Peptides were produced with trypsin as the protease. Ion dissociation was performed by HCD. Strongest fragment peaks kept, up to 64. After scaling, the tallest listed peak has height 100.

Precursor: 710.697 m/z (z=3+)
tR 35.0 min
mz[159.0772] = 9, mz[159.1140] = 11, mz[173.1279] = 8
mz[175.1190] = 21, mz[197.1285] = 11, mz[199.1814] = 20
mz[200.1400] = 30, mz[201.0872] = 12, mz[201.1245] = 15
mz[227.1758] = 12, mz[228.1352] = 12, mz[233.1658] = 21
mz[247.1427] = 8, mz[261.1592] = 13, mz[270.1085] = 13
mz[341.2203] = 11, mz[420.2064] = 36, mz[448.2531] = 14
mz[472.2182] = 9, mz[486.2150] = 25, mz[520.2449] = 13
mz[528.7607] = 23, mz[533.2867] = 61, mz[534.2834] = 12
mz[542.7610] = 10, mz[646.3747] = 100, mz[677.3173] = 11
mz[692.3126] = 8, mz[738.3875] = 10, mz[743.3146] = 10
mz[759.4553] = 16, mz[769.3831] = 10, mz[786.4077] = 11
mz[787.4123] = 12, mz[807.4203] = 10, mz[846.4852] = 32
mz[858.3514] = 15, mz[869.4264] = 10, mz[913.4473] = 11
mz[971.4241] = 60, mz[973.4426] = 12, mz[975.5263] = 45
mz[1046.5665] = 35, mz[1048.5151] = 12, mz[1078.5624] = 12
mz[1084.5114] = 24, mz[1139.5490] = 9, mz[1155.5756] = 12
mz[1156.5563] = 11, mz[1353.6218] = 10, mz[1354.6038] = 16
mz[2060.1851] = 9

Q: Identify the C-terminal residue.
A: R = arginine.

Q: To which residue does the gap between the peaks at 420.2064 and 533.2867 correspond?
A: The gap is 113.0803, which matches leucine or isoleucine (L/I), residue mass 113.0841.

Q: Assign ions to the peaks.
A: 175.1190 y1 +R, 420.2064 y3 +MN, 533.2867 y4 +I, 646.3747 y5 +L, 759.4553 y6 +I, 846.4852 y7 +S, 975.5263 y8 +E, 1046.5665 y9 +A, 261.1592 b2 +IF, 971.4241 b8, 486.2150 b8^2, 1084.5114 b9 +I, 542.7610 b9^2, 1353.6218 b12-H2O, 1354.6038 b12-NH3, 677.3173 b12-H2O^2, 233.1658 a2, 173.1279 int(SI-CO), 199.1814 int(IL-CO), 200.1400 int(NI-CO), 201.0872 int(AE), 201.1245 int(SI), 227.1758 int(IL), 228.1352 int(NI)

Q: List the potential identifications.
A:
- IFEEHSNNIAESILIMNR, near certain, 99%

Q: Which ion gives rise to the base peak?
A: m/z 646.3747 is labelled y5, which refers to the last 5 residues (LIMNR), charge 1+.

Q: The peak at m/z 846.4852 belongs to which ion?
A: m/z 846.4852 represents y7, namely the last 7 residues (SILIMNR), charge 1+.

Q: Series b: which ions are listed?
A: b2, b8 and b9.

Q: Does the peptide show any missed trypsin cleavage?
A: No missed sites.